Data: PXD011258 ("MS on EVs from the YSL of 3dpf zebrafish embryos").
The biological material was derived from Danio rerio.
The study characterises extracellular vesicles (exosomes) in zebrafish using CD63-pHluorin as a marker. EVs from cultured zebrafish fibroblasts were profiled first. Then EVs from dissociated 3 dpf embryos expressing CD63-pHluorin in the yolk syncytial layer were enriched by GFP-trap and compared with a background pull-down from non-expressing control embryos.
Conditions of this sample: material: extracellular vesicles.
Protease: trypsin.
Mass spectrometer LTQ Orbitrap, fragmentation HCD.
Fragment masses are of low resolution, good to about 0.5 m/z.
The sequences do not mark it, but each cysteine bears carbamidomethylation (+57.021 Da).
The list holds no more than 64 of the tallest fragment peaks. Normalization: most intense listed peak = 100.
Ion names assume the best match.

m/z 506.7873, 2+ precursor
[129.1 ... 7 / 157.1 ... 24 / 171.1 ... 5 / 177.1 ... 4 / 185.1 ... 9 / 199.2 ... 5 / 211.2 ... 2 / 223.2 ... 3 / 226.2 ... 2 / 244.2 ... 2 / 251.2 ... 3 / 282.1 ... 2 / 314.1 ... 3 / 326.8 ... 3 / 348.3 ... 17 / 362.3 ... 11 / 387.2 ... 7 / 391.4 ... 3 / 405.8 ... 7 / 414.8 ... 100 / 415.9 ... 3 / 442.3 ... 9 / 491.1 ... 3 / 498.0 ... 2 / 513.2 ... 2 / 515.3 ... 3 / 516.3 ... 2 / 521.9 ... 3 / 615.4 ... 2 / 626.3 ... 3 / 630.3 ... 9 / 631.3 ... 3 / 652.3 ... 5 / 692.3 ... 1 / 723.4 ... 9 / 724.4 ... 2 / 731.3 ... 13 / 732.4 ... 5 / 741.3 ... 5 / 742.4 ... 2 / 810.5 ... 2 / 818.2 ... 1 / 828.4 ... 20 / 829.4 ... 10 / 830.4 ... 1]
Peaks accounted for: 177.1: y2, 387.2: y4, 515.3: y5, 630.3: y6, 731.3: y7, 828.4: y8, 414.8: y8 2+, 185.1: b2, 282.1: b3, 626.3: b6, 723.4: b7, 362.3: b7 2+, 810.5: y8-H2O, 157.1: a2, 631.3: y6 isotope, 724.4: b7 isotope, 732.4: y7 isotope, 829.4: y8 isotope
Possible peptides:
  ALPTDKPLAS	confident, 99%
PTMs: none; Calculated monoisotopic mass: 1011.5601 Da; Cleavages seen: 7 of 9; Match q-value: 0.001; Termini: one end was not made by the enzyme